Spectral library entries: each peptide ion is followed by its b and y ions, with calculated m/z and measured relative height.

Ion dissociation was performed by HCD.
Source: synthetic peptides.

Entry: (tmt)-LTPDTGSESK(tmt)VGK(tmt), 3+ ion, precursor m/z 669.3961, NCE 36
343.254 42 "b1"
376.276 11 "y1"
433.297 24 "y2"
444.302 46 "b2"
445.315 12 "y4 2+"
488.831 30 "y5 2+"
532.366 17 "y3"
553.353 5 "y6 2+"
596.869 4 "y7 2+"
625.379 8 "y8 2+"
656.382 32 "b4"
675.903 68 "y9 2+"
733.417 8 "y10 2+"
737.911 14 "b10 2+"
757.429 3 "b5"
781.943 100 "y11 2+"
787.445 10 "b11 2+"
814.451 3 "b6"
815.956 5 "b12 2+"
832.467 50 "y12 2+"
901.483 3 "b7"
976.656 5 "y5"
1030.525 8 "b8"
1105.698 2 "y6"
1249.752 3 "y8"
1350.799 2 "y9"
1465.826 1 "y10"
1562.879 2 "y11"

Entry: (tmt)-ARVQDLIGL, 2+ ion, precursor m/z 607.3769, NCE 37
132.102 5 "y1"
189.123 10 "y2"
302.207 2 "y3"
342.721 3 "b4 2+"
400.235 100 "b5 2+"
456.777 36 "b6 2+"
457.277 19 "y8 2+"
513.319 20 "b7 2+"
541.830 10 "b8 2+"
556.377 1 "b3"
799.462 14 "b5"
912.546 10 "b6"
913.547 6 "y8"
1025.630 2 "b7"

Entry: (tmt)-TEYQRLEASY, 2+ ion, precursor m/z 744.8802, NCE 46
182.081 22 "y1"
269.113 11 "y2"
331.218 22 "b1"
454.245 6 "b5 2+"
460.260 100 "b2"
575.309 6 "b7 2+"
623.324 53 "b3"
738.378 3 "y6"
751.382 30 "b4"
866.437 11 "y7"
1029.500 4 "y8"

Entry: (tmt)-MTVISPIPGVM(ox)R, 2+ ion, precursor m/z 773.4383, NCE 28
175.119 47 "y1"
361.211 90 "b1"
462.258 69 "b2"
561.327 93 "b3"
575.297 41 "y5"
674.411 100 "b4"
761.443 79 "b5"
785.434 41 "y7"
872.466 48 "y8"
971.580 83 "b7"
985.550 33 "y9"
1084.618 10 "y10"
1185.666 26 "y11"

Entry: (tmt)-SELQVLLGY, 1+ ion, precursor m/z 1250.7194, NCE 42
317.202 19 "b1"
446.245 94 "b2"
559.329 61 "b3"
687.387 100 "b4"
786.456 17 "b5"
899.540 2 "b6"